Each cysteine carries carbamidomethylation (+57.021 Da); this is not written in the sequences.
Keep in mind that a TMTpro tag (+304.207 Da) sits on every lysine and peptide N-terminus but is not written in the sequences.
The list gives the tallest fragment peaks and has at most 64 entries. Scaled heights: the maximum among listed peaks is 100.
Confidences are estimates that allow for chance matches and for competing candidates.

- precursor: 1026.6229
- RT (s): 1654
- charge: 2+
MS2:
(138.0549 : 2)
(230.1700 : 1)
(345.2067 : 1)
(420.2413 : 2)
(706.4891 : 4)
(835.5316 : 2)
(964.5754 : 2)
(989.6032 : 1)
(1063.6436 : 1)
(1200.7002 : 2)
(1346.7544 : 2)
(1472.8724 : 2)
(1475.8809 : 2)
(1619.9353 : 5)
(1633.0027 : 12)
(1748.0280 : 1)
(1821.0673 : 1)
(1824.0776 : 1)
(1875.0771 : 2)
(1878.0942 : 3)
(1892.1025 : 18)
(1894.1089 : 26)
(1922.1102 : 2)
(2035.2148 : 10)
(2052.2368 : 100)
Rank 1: DKHVEEVRK, probability 90%
Chemical formula: C72[13C]21H157N19[15N]6O25
Monoisotopic mass: 2051.2309 Da
Error: +0.2 ppm
Bonds covered: 6 of 8
Order not fixed by the main ion series: V7-K9
What each peak is:
706.4891,y3
835.5316,y4
964.5754,y5
1063.6436,y6
1200.7002,y7
1633.0027,y8
420.2413,b1
989.6032,b3
1346.7544,b6
2052.2368,p

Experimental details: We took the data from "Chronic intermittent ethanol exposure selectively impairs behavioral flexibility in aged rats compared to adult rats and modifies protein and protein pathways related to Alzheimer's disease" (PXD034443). Species: Rattus norvegicus. Conditions of this sample: material: hippocampus; time: aged (70 weeks old at start); tmt mix: ethanol gavage and water gavage rats; fraction: 3. Protein digestion was performed with trypsin. Data were collected on Q Exactive HF.